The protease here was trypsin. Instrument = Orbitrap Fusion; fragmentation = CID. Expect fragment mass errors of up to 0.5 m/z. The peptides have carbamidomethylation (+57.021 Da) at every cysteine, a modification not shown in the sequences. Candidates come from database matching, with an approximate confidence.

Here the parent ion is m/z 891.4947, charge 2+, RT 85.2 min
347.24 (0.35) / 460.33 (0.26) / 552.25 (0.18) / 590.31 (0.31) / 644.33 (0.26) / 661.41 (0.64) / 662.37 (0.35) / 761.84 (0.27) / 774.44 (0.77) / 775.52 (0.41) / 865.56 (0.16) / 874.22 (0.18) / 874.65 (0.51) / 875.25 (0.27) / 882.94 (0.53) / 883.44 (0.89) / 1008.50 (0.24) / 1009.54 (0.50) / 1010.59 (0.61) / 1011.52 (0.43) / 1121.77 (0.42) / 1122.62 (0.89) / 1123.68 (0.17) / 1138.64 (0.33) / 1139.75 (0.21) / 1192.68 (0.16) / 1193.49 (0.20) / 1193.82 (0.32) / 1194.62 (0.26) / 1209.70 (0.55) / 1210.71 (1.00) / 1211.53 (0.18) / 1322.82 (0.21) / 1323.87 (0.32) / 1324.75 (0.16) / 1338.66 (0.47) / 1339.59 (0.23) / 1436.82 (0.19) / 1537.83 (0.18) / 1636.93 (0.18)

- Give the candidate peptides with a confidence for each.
  AFQLLAQHVLASQEVK, 99%

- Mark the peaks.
  347.24 is b3, 460.33 is b4, 590.31 is y5, 644.33 is b6 or y6-NH3, 661.41 is y6, 662.37 is y6+i, 774.44 is y7, 775.52 is y7+i, 882.94 is prec-H2O²⁺, 1008.50 is b9, 1010.59 is y9, 1011.52 is y9+i, 1121.77 is b10, 1138.64 is y10, 1139.75 is y10+i, 1192.68 is b11, 1209.70 is y11, 1322.82 is y12

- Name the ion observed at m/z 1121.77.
  m/z 1121.77 is due to b10, that is, the first 10 residues (AFQLLAQHVL), charge 1+.

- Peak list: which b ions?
  b3, b4, b9, b10 and b11.

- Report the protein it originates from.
  Uncharacterized protein (AB1Y20_014324, A0AB34IFX8), residues 269 to 284.